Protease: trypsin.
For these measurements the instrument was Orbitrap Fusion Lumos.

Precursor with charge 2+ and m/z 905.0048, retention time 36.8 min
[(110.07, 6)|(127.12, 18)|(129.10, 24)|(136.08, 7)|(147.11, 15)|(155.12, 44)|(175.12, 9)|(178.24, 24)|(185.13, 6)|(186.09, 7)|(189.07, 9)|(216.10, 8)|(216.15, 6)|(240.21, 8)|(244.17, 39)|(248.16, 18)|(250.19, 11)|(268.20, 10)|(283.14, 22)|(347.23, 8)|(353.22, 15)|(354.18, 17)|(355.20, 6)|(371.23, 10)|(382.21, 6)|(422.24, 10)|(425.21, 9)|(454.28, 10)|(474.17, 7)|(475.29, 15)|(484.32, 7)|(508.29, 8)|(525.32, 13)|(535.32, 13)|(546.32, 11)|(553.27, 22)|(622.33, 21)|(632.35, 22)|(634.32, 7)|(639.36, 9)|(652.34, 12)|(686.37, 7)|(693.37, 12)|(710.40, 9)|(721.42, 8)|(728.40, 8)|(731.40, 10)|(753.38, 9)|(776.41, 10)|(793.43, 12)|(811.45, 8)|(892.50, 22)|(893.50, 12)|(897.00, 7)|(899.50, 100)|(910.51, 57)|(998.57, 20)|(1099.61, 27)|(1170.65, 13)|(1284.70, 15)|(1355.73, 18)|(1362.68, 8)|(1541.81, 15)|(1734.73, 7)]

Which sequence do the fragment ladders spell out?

Precursor: m/z 905.0048; charge: 2+; neutral mass: 1807.995 Da.

y ladder as read from the C-terminus, with water plus a proton (19.018) as the base:
y1 147.11: +128.09 = K
y2 248.16: +101.05 = T
y3 347.23: +99.07 = V
y4 475.29: +128.06 = Q
y5 546.32: +71.03 = A
y7 731.40: +185.08 = a gap that may be A + N, or G + Q (this step gives no order)
y9 899.50: +168.10 = a gap that may be A + P (this step gives no order)
y10 998.57: +99.07 = V
y11 1099.61: +101.04 = T
y12 1170.65: +71.04 = A
y13 1284.70: +114.05 = N
y14 1355.73: +71.03 = A
y15 1541.81: +186.08 = W
Between the last y ion and the whole peptide (MH+): 267.19 = an unassigned stretch

b ladder (N-terminus first), start = proton (1.007):
b1 155.12: +154.11 = K with the terminal +26.02
b2 268.20: +113.08 = L/I
b3 454.28: +186.08 = W
b4 525.32: +71.04 = A
b5 639.36: +114.04 = N
b6 710.40: +71.04 = A
b7 811.45: +101.05 = T
b8 910.51: +99.06 = V

Combined: [Delta:H(2)C(2)]-KLWANATV[gap 168.10][gap 185.08]AQVTK. These steps give only the mass of each gap. Read L as L or I.

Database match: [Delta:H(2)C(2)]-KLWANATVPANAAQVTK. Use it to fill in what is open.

- PA: calculated 168.090, observed 168.10
- NA: calculated 185.080, observed 185.08
Total: 1807.994 Da calculated, 1807.995 Da from the precursor.

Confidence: 0.90
Identified fragments: 127.12 a1, 129.10 y1-H2O, 147.11 y1, 155.12 b1, 186.09 int AN, 240.21 a2, 248.16 y2, 250.19 b2-H2O, 268.20 b2, 283.14 int PAN, 347.23 y3, 354.18 int PANA, 382.21 int VPAN, 425.21 int PANAA, 454.28 b3, 475.29 y4, 508.29 b4-NH3, 525.32 b4, 546.32 y5, 553.27 int PANAAQ, 622.33 b5-NH3, 632.35 b12²⁺, 639.36 b5, 693.37 b6-NH3, 710.40 b6, 731.40 y7, 793.43 b7-H2O, 811.45 b7, 892.50 b8-H2O, 893.50 b8-NH3, 899.50 y9, 910.51 b8, 998.57 y10, 1099.61 y11, 1170.65 y12, 1284.70 y13, 1355.73 y14, 1541.81 y15